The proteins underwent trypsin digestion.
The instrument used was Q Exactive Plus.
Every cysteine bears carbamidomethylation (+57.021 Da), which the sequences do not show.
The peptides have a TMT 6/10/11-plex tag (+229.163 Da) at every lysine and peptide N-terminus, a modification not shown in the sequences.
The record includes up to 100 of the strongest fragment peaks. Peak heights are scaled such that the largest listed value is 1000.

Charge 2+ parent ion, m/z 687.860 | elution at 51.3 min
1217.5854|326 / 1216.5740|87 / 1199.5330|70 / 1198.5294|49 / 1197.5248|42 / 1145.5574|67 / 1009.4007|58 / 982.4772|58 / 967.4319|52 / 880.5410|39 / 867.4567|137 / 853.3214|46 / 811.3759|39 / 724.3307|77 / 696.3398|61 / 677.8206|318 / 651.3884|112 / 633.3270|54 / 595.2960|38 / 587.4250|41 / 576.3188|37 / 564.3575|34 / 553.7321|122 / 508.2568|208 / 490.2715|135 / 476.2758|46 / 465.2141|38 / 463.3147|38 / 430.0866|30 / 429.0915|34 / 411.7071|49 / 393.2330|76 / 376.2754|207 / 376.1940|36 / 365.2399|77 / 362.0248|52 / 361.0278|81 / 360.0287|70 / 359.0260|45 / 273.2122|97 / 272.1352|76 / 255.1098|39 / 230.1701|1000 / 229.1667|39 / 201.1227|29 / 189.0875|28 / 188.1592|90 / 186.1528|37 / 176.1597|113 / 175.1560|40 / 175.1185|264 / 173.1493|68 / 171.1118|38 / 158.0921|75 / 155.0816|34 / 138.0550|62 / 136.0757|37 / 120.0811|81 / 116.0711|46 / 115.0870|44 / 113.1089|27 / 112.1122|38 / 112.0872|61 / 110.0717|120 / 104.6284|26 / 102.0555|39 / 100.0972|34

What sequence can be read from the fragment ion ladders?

The uncharged mass of the precursor at m/z 687.860 (2+) is 1373.705 Da.

y ions, from the C-terminus, starting at water plus a proton (19.018):
y1 376.2754: +357.2576 = K(+229.16)
y2 463.3147: +87.0393 = S
y3 564.3575: +101.0428 = T
y4 651.3884: +87.0309 = S
y6 867.4567: +216.0683 = a gap that could be D + T, or E + S
y7 982.4772: +115.0205 = maybe D
Step from the final y ion to the whole peptide (MH+): 392.24 = Y with the terminal +229.16

b series (read from the N-terminus; start 1.007, a proton):
b1 393.2330: +392.2257 = Y with the terminal +229.16
b2 508.2568: +115.0238 = maybe D
b3 595.2960: +87.0392 = S
b4 724.3307: +129.0347 = E
b5 811.3759: +87.0452 = S
The whole peptide (MH+ - H2O) lies 545.33 above the last b ion, matching an unread stretch

Together the steps give Y(115.0238 Da)SESTSK, with each open stretch written as its mass.

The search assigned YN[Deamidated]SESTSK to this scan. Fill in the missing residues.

N[Deamidated] accounts for the 115.0238 gap (calc. 115.027).
Whole peptide: calculated 1373.708 Da, measured 1373.705.

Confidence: 0.99
Ion assignments:
376.2754	y(1)
463.3147	y(2)
564.3575	y(3)
651.3884	y(4)
867.4567	y(6)
982.4772	y(7)
393.2330	b(1)
508.2568	b(2)
595.2960	b(3)
724.3307	b(4)
811.3759	b(5)
365.2399	a(1)
696.3398	a(4)
102.0555	imm E
136.0757	imm Y
230.1701	intact tag